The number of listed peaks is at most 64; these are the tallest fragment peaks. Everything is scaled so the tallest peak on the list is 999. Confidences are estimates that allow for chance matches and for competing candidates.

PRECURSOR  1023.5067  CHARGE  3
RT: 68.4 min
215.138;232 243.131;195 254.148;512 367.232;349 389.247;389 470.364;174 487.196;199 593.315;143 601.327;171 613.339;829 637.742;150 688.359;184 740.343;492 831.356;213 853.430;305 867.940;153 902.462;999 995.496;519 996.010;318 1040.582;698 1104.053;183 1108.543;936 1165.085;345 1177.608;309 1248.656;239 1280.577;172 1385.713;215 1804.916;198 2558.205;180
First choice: LEEDPGVLPEWPPSHHAHPAAISPDTLR
Certainty: 0.90
Theoretical neutral mass: 3067.5152 Da
Precursor mass error: -5.5 ppm
Explained intensity: 66%
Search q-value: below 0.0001
Protein: Lipoprotein (NITMOv2_1474, A0A0K2GAC5)
Neutral mass: 3067.498 Da
Order not shown by the fragments: L1-E2, E3-D4, P5-V7, P9-E10, P12-H15, H18-I22, P24-D25, T26-R28
Assigned peaks: [(902.462, "y17 2+"), (1108.543, "y20 2+"), (995.496, "y18 2+"), (254.148, "internal PGV"), (740.343, "b7"), (389.247, "y3"), (367.232, "internal PGVL"), (1165.085, "y21 2+"), (1177.608, "y11"), (853.430, "b8"), (1248.656, "y12"), (215.138, "a2"), (1385.713, "y13"), (487.196, "b4"), (243.131, "b2"), (688.359, "y6"), (601.327, "y5")]

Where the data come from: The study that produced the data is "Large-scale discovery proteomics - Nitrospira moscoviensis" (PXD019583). The sample under study is from Nitrospira moscoviensis. Sample details: run type: fraction series; strain: M-1; genome: NZ_CP011801.1; material: cells; medium: NOB mineral salts medium with nitrite; setting: membrane bioreactor, steady state; extract: soluble protein fraction, high pH reversed-phase fractionated; fraction: high pH fraction 6. The sample was digested using trypsin. The instrument used was Q Exactive.